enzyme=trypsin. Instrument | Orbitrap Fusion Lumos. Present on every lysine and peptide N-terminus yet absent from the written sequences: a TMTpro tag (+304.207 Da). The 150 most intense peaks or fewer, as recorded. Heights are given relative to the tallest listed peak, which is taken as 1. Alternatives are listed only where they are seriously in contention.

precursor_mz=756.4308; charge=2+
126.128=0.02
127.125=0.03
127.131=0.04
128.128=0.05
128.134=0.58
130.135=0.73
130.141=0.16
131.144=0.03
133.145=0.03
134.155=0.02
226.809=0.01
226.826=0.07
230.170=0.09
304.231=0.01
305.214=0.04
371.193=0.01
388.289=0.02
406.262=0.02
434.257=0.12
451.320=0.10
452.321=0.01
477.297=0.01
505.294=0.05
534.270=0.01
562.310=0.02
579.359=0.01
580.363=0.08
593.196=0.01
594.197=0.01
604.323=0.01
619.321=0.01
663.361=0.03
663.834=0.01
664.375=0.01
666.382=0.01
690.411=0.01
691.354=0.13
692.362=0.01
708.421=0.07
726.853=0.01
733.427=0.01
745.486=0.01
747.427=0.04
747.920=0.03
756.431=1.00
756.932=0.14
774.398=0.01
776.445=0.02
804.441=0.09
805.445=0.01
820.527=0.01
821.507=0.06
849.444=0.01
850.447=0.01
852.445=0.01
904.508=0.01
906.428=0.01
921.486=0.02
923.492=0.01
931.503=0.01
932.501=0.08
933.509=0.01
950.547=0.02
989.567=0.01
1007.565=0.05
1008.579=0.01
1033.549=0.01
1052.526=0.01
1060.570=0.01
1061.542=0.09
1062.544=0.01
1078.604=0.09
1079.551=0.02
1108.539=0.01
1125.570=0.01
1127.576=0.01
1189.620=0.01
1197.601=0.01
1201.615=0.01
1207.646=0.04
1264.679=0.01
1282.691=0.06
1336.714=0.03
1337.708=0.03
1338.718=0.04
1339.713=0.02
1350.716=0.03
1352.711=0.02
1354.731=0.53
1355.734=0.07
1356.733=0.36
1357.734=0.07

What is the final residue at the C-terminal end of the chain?
K, lysine.

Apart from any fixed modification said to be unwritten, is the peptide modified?
Yes, it has deamidation on Q1.

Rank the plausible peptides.
Q[Deamidated]AGELQEK (confidence 99%)

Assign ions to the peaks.
y1 (451.32), y2 (580.36), y3 (708.42), y4 (821.51), y5 (950.55), y6 (1007.57), y7 (1078.60), b1 (434.26), b2 (505.29), b3 (562.31), b4 (691.35), b5 (804.44), b6 (932.50), b7 (1061.54), y3-H2O (690.41), y6-H2O (989.57), a1 (406.26), a2 (477.30), a4 (663.36), a5 (776.45), a6 (904.51), a7 (1033.55), parent-H2O(2+) (747.43), parent(2+) (756.43), ELQ internal (371.19), tag ion (305.21), tag reporter (126.13), tag reporter (127.13), tag reporter (127.13), tag reporter (128.13), tag reporter (128.13), tag reporter (130.14), tag reporter (130.14), tag reporter (131.14), tag reporter (133.15), tag reporter (134.16), y1 iso1 (452.32), b4 iso1 (692.36), parent(2+) iso1 (756.93), b5 iso1 (805.45), b6 iso1 (933.51), b7 iso1 (1062.54)

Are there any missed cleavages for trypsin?
Zero missed sites.

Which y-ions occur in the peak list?
y1, y2, y3, y4, y5, y6 and y7.

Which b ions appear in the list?
b1, b2, b3, b4, b5, b6 and b7.